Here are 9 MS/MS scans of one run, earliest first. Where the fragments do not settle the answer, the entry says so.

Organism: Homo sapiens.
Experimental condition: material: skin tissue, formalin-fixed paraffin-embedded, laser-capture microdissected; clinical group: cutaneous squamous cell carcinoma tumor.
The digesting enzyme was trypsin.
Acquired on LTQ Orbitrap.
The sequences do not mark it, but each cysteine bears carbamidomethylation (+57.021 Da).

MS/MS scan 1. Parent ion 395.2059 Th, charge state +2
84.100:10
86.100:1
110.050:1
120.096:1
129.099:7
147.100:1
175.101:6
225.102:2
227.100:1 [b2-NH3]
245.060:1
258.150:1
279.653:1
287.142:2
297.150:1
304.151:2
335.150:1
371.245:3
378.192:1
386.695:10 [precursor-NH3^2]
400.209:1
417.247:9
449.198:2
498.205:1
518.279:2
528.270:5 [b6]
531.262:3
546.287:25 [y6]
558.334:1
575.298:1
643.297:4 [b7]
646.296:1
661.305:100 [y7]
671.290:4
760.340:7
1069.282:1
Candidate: KDGLGGDK [0.50]
Neutral mass: 788.397 Da

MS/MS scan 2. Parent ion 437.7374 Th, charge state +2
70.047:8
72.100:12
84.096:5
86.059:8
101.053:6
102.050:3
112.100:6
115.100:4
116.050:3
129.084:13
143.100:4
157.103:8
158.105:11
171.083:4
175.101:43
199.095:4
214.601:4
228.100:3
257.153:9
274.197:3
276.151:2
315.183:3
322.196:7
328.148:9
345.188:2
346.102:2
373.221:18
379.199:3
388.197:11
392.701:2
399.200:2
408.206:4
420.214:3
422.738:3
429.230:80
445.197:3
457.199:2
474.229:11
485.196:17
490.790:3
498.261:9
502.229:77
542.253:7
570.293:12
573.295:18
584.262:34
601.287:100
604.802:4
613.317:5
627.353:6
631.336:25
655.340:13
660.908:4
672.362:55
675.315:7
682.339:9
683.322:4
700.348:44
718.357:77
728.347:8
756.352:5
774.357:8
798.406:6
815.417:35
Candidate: not identified
Neutral mass: 873.460 Da

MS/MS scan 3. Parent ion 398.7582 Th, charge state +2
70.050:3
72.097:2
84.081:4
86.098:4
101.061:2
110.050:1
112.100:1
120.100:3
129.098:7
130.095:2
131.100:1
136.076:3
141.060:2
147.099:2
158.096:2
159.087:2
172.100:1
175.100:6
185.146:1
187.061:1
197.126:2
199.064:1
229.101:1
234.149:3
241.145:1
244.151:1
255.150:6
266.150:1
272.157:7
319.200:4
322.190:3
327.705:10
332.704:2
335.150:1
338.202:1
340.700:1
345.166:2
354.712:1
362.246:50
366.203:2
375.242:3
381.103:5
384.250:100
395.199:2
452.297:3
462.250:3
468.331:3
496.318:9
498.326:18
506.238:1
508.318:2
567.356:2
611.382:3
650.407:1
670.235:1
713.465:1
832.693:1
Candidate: unknown
Neutral mass: 795.502 Da

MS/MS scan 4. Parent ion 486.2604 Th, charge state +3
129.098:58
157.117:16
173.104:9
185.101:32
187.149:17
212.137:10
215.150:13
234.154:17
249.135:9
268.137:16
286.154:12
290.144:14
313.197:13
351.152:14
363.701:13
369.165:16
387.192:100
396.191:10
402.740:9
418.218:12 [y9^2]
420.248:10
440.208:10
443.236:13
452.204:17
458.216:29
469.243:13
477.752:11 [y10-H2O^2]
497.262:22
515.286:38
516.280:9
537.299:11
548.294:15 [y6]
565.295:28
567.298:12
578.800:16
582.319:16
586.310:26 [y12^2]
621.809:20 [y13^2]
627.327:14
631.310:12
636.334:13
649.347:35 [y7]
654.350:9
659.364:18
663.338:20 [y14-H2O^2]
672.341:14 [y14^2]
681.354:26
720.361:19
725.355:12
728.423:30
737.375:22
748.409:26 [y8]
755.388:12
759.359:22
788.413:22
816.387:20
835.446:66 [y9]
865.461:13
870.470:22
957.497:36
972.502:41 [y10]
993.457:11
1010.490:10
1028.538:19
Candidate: ITAAQHSVTGSAVSK [0.90]
Modified residues: none; Formula: C61H105N19O22; Protein's organism: Homo sapiens; Neutral mass: 1455.759 Da

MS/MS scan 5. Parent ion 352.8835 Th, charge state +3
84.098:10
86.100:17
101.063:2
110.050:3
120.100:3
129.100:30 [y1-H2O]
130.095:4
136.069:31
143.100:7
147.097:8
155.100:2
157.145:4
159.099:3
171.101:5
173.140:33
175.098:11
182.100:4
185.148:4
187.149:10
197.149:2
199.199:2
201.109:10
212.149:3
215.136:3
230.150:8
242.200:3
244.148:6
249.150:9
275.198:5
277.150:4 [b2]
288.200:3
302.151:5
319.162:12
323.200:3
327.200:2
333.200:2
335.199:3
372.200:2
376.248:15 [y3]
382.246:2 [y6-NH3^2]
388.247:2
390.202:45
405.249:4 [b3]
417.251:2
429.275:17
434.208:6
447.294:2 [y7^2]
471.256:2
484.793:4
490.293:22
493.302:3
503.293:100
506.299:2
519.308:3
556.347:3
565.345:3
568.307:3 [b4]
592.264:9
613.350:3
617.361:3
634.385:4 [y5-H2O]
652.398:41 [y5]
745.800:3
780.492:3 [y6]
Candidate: YLKYLTKK [0.50]
Neutral mass: 1055.629 Da

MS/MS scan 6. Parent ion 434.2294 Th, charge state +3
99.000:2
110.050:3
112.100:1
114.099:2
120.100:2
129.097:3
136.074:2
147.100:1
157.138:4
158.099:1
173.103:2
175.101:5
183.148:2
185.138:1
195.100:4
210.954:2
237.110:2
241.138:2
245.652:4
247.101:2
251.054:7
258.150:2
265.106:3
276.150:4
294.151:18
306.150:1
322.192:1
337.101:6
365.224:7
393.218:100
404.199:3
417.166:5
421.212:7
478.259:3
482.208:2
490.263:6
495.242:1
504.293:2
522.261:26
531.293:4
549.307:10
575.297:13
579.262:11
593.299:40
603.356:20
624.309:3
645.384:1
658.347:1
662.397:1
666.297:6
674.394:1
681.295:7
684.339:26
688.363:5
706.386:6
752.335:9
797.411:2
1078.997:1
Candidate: not identified
Neutral mass: 1299.666 Da

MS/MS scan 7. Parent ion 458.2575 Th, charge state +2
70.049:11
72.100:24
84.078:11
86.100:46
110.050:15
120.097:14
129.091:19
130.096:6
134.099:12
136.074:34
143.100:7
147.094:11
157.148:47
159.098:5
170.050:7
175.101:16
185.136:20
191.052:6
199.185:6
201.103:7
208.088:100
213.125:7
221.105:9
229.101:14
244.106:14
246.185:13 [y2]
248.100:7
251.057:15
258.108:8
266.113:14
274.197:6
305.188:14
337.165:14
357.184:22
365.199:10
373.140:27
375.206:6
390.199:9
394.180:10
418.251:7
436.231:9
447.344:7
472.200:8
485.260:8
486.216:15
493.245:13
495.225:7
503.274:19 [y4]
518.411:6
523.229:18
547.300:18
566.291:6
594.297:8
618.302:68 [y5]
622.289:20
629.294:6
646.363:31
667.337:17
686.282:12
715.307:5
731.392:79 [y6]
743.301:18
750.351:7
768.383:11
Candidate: ALIDQEVK [0.55]
Neutral mass: 914.500 Da

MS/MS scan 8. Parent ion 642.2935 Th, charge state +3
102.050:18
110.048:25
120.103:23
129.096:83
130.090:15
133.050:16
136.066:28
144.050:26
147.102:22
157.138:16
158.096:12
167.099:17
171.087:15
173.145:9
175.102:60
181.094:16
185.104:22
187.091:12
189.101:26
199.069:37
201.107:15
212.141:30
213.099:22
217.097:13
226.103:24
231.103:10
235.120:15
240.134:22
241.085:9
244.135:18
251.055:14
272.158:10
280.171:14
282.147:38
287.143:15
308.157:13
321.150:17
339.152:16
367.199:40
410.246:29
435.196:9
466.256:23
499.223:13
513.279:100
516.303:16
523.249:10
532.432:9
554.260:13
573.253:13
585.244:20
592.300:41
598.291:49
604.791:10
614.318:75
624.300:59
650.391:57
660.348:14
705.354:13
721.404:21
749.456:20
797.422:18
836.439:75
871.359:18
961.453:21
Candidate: unassigned
Neutral mass: 1923.859 Da

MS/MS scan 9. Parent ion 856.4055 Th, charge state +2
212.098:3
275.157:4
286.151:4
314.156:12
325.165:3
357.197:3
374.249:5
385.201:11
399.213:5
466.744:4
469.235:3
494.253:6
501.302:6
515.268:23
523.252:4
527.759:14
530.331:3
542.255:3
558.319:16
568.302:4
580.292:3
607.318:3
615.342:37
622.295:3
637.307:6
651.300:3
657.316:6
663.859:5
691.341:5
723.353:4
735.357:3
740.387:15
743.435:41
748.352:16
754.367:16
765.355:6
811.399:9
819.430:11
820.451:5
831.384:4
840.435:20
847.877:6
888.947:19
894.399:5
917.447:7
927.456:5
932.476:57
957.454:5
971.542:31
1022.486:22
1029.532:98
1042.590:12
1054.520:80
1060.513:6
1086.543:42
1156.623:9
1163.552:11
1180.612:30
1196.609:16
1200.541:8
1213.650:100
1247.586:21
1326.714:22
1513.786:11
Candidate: no reliable match
Neutral mass: 1710.796 Da